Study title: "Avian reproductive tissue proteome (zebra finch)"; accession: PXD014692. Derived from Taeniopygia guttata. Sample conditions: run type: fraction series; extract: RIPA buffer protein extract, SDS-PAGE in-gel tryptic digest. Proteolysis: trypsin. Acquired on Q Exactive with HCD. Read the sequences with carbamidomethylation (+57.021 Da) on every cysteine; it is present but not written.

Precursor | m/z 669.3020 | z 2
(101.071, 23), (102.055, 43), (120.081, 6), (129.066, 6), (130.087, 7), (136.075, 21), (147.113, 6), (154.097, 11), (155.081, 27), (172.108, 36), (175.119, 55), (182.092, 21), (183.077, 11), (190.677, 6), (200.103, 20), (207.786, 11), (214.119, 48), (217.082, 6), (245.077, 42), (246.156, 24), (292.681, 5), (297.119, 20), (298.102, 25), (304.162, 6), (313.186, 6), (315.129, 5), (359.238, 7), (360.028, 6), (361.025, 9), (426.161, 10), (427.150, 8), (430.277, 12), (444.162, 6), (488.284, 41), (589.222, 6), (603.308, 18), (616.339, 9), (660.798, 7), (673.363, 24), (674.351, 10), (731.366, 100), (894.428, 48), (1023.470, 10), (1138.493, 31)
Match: QADEYGADALER (0.99)
Mods: none | Formula: C55H84N16O23 | Theoretical neutral mass: 1336.5895 Da | Error: -0.1 ppm | Termini: one end was not made by the enzyme | Order not fixed by the main ion series: Q1-A2, A9-L10
Fragment matches: 101.071 -> a1, 102.055 -> immonium E, 129.066 -> int. GA, 136.075 -> immonium Y, 172.108 -> a2, 175.119 -> y1, 182.092 -> b2-H2O, 183.077 -> b2-NH3, 200.103 -> b2, 217.082 -> int. DE-CO, 245.077 -> int. DE, 297.119 -> b3-H2O, 298.102 -> b3-NH3, 304.162 -> y2, 315.129 -> b3, 426.161 -> b4-H2O, 427.150 -> b4-NH3, 488.284 -> y4, 589.222 -> b5-H2O, 603.308 -> y5, 660.798 -> parent-NH3++, 674.351 -> y6, 731.366 -> y7, 894.428 -> y8, 1023.470 -> y9, 1138.493 -> y10